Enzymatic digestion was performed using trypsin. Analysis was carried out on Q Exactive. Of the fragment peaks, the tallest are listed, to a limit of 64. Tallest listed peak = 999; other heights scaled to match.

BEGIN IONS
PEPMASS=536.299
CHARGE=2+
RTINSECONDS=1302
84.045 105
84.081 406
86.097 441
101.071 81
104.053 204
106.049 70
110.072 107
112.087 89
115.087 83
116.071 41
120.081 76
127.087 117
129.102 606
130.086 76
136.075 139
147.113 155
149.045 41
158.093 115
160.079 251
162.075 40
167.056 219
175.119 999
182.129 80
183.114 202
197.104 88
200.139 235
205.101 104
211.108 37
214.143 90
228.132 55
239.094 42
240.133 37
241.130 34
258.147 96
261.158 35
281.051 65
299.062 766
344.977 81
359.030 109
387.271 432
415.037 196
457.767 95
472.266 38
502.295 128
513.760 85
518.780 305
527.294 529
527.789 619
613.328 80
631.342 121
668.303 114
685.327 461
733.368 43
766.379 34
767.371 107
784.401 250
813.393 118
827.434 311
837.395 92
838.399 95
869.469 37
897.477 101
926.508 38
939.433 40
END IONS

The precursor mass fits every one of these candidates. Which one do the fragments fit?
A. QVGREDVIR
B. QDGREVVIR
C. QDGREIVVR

Choose A, QVGREDVIR. b and y ions matched: 9 for A, 6 for B and 3 for C.

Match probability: 99%
Matched peaks: imm. E-H2O = 84.045; imm. L/I = 86.097; a1 = 101.071; imm. R-NH3 = 112.087; y1-NH3 = 158.093; y1 = 175.119; a2 = 200.139; b2-NH3 = 211.108; b2 = 228.132; y3 = 387.271; y8(2+) = 472.266; y4 = 502.295; precursor-H2O(2+) = 527.294; precursor-NH3(2+) = 527.789; y5-H2O = 613.328; y5 = 631.342; b6-NH3 = 668.303; b6 = 685.327; b7-H2O = 766.379; b7-NH3 = 767.371; b7 = 784.401; y7-NH3 = 827.434; b8 = 897.477; y8-NH3 = 926.508